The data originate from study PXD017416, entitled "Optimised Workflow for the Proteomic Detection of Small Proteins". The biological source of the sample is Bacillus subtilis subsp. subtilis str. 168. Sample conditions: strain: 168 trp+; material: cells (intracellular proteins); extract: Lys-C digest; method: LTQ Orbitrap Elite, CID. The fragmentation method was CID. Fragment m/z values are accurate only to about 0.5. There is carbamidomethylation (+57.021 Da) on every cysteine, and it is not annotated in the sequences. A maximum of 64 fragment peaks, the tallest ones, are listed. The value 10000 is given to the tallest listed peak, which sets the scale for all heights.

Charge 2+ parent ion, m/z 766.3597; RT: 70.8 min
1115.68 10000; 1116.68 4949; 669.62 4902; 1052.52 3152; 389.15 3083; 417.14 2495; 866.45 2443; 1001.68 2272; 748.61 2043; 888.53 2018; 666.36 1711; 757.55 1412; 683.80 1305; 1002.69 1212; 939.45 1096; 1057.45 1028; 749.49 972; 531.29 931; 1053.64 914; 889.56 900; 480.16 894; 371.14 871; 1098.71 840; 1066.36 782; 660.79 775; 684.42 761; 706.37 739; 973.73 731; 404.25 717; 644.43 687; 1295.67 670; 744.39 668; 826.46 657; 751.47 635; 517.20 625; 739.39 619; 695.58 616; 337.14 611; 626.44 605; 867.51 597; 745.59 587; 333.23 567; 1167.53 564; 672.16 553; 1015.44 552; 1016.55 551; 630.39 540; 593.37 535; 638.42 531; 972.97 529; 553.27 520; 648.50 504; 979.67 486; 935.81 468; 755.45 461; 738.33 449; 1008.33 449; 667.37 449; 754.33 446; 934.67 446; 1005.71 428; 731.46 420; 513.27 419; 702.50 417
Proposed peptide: FFEEICLLDQAF
Confidence in the match: 99%
Runners-up: -
Mods: only the fixed ones
Intensity explained: 23%
Bond coverage: 7 of 11
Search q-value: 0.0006
Organism: Bacillus subtilis
Peptide ends: one end was not made by the enzyme
Order not fixed by the main ion series: F1-E4, A11-F12
Annotated peaks:
1115.68 10000 <unassigned>; 1116.68 4949 <unassigned>; 669.62 4902 <unassigned>; 1052.52 3152 <b8+>; 389.15 3083 <unassigned>; 417.14 2495 <unassigned>; 866.45 2443 <y7+>; 1001.68 2272 <unassigned>; 748.61 2043 <unassigned>; 888.53 2018 <unassigned>; 666.36 1711 <b5+>; 757.55 1412 <precursor-H2O++>; 683.80 1305 <unassigned>; 1002.69 1212 <unassigned>; 939.45 1096 <b7+>; 1057.45 1028 <unassigned>; 749.49 972 <unassigned>; 531.29 931 <unassigned>; 1053.64 914 <b8+ isotope>; 889.56 900 <unassigned>; 480.16 894 <y4+>; 371.14 871 <unassigned>; 1098.71 840 <unassigned>; 1066.36 782 <unassigned>; 660.79 775 <unassigned>; 684.42 761 <unassigned>; 706.37 739 <y6+>; 973.73 731 <unassigned>; 404.25 717 <unassigned>; 644.43 687 <unassigned>; 1295.67 670 <b10+>; 744.39 668 <unassigned>; 826.46 657 <b6+>; 751.47 635 <unassigned>; 517.20 625 <unassigned>; 739.39 619 <unassigned>; 695.58 616 <unassigned>; 337.14 611 <unassigned>; 626.44 605 <unassigned>; 867.51 597 <y7+ isotope>; 745.59 587 <unassigned>; 333.23 567 <unassigned>; 1167.53 564 <b9+>; 672.16 553 <unassigned>; 1015.44 552 <unassigned>; 1016.55 551 <unassigned>; 630.39 540 <unassigned>; 593.37 535 <y5+>; 638.42 531 <a5+>; 972.97 529 <unassigned>; 553.27 520 <b4+>; 648.50 504 <unassigned>; 979.67 486 <unassigned>; 935.81 468 <unassigned>; 755.45 461 <unassigned>; 738.33 449 <unassigned>; 1008.33 449 <unassigned>; 667.37 449 <b5+ isotope>; 754.33 446 <unassigned>; 934.67 446 <unassigned>; 1005.71 428 <unassigned>; 731.46 420 <unassigned>; 513.27 419 <unassigned>; 702.50 417 <unassigned>